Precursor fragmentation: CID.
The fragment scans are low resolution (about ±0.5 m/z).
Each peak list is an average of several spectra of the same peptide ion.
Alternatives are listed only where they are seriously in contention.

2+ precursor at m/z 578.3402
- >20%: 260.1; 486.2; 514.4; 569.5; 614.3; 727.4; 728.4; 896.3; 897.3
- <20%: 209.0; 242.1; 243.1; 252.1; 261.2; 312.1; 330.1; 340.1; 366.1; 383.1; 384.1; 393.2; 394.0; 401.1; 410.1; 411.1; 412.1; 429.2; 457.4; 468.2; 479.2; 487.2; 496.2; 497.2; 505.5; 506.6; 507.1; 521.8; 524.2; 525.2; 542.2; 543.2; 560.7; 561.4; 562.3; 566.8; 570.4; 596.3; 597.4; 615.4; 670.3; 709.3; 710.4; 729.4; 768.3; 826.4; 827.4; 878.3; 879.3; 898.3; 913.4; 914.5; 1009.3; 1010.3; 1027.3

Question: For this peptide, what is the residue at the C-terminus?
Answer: The residue is lysine (K).

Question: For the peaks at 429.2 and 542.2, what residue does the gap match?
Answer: The gap amounts to 113.0; the matching residue is leucine or isoleucine (L/I) at residue mass 113.1.

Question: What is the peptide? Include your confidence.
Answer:
  GANSVLKPEIK 99%

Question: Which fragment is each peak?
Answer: y2-H2O 242.1, y2 260.1, b4-H2O 312.1, b4 330.1, a5 401.1, b5-H2O 411.1, b5 429.2, y4-H2O 468.2, y4 486.2, y4 isotope 487.2, y9++ 514.4, b6-H2O 524.2, b6 542.2, b6 isotope 543.2, p-H2O++ 569.5, y5-H2O 596.3, y5-H2O isotope 597.4, y5 614.3, y5 isotope 615.4, b7 670.3, y6-H2O 709.3, y6 727.4, y6 isotope 728.4, y7 826.4, y7 isotope 827.4, b9-H2O 878.3, b9 896.3, b9 isotope 897.3, y8 913.4, y8 isotope 914.5

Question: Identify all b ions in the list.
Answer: b4, b5, b6, b7 and b9.

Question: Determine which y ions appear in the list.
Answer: y2, y4, y5, y6, y7, y8 and y9.

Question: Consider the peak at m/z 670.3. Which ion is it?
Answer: m/z: 670.3 | Ion: b7 | Description: the first 7 residues (GANSVLK), charge 1+